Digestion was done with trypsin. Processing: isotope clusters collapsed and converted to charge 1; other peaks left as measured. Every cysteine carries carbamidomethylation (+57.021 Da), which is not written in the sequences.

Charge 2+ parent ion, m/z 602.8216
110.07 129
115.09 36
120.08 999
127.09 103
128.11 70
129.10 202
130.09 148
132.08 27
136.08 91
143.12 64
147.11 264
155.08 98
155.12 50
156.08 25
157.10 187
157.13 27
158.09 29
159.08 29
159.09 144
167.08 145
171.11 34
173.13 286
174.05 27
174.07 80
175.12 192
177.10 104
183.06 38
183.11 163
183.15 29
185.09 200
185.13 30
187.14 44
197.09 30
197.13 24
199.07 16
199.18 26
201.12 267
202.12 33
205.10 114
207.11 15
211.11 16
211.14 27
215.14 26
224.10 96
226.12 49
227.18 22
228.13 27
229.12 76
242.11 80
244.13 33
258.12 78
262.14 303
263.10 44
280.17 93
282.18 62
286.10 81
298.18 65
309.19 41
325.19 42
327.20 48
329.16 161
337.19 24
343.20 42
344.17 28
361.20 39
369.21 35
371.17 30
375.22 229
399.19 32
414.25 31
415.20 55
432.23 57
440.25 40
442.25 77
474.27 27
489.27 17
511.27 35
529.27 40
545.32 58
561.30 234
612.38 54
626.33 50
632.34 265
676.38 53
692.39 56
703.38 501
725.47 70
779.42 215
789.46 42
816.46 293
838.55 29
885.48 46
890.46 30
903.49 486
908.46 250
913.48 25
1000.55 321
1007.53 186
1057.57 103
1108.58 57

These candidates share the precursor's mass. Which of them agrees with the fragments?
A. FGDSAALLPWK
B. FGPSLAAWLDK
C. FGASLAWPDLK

B
The b and y ion matches total 4 for A, 11 for B and 5 for C.

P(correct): 0.99
Identified fragments:
immonium F 120.08
internal-GP-CO 127.09
y1-H2O 129.10
y1-NH3 130.09
y1 147.11
internal-GP 155.08
internal-PS-CO 157.10
internal-LA-CO 157.13
immonium W 159.09
internal-PS-H2O 167.08
internal-SL-CO 173.13
a2 177.10
internal-SL-H2O 183.11
internal-PS 185.09
internal-LA 185.13
internal-SL 201.12
b2 205.10
internal-GPS-H2O 224.10
internal-LD 229.12
internal-GPS 242.11
y2-H2O 244.13
internal-AW 258.12
y2 262.14
internal-PSL-H2O 280.17
internal-PSL 298.18
internal-AAW 329.16
internal-SLAA 343.20
internal-PSLA 369.21
b4-H2O 371.17
y3 375.22
internal-WLD 415.20
internal-PSLAA 440.25
internal-LAAW 442.25
y4 561.30
b7-H2O 626.33
y5 632.34
y6 703.38
y7 816.46
y8-H2O 885.48
y8 903.49
y9 1000.55
y10 1057.57